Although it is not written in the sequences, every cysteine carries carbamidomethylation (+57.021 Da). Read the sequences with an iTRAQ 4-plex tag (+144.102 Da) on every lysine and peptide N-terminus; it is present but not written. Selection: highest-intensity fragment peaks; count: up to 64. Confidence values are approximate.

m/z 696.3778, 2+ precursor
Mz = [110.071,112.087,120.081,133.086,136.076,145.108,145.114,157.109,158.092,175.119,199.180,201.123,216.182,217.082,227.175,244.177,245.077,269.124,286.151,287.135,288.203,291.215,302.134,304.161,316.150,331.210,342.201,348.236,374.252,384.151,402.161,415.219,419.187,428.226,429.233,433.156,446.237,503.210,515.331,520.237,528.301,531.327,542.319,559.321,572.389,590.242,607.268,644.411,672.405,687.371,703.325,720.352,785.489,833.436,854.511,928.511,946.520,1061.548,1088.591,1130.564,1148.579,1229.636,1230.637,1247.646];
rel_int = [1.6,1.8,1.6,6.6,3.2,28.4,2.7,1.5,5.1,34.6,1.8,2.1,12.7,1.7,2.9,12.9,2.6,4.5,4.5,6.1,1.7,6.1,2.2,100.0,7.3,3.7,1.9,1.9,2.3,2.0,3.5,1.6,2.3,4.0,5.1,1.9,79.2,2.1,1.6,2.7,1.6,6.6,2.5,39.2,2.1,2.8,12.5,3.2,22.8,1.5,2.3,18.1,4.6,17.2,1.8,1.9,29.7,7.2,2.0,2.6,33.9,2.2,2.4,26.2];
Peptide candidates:
#1 VSDLLLSTDER (secure, 99%)
Modified residues: only the fixed ones
Formula: C56[13C]3H102N15[15N]O22
Calculated mass: 1390.7426 Da
Cleavages seen: 10 of 10
Protein match: Fatty acid synthase (Fasn, P19096)
Protein positions: 534-544
Species: Mus musculus
Observed mass: 1390.741 Da
Peak labels:
- 304.161: y2
- 446.237: b3
- 559.321: b4
- 175.119: y1
- 1148.579: y10
- 946.520: y8
- 145.108: whole tag
- 672.405: b5
- 720.352: y6
- 833.436: y7
- 244.177: b1
- 216.182: a1
- 607.268: y5
- 316.150: int SDL
- 1061.548: y9
- 531.327: a4
- 287.135: y2-17
- 429.233: int SDLL
- 158.092: y1-17
- 785.489: b6
- 286.151: y2-18
- 428.226: b3-18
- 331.210: b2
- 402.161: y3-17
- 644.411: a5
- 227.175: int LL
- 590.242: y5-17
- 520.237: y4
- 245.077: int DE
- 1130.564: y10-18
- 419.187: y3
- 703.325: y6-17
- 503.210: y4-17
- 201.123: int LS
- 1088.591: b9
- 928.511: y8-18
- 342.201: int DLL
- 433.156: int STDE
- 199.180: int LL-28
- 854.511: b7-18
- 112.087: R-17 immonium
- 217.082: int TD
- 157.109: y1-18
- 687.371: parent-18^2

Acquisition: The sample originates from Mus musculus. Sample details: material: sperm; itraq mix: Cmtm4 knockout and wild type. Proteins were proteolysed with trypsin. Instrument used: Q Exactive.